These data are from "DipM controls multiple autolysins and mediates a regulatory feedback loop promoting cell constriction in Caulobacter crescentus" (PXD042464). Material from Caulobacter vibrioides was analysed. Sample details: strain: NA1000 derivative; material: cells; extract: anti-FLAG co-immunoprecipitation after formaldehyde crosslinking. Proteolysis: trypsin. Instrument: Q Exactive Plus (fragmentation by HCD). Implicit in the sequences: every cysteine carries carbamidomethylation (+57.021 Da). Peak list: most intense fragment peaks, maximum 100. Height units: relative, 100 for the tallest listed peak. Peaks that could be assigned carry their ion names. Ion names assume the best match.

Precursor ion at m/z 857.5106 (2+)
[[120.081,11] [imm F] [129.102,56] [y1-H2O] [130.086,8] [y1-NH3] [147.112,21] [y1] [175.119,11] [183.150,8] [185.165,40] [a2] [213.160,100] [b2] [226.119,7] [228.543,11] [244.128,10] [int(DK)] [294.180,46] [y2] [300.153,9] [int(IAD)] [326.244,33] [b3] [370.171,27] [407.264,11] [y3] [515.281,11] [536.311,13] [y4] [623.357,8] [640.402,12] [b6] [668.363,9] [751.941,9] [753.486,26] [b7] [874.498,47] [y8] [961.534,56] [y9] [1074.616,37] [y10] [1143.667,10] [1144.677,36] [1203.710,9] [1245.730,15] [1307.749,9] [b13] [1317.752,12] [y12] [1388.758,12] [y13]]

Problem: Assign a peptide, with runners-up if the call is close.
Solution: {"VLIADKLSPAAVEIFK": "almost certain"}

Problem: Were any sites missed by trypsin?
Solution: 1; cleavage was missed after K6.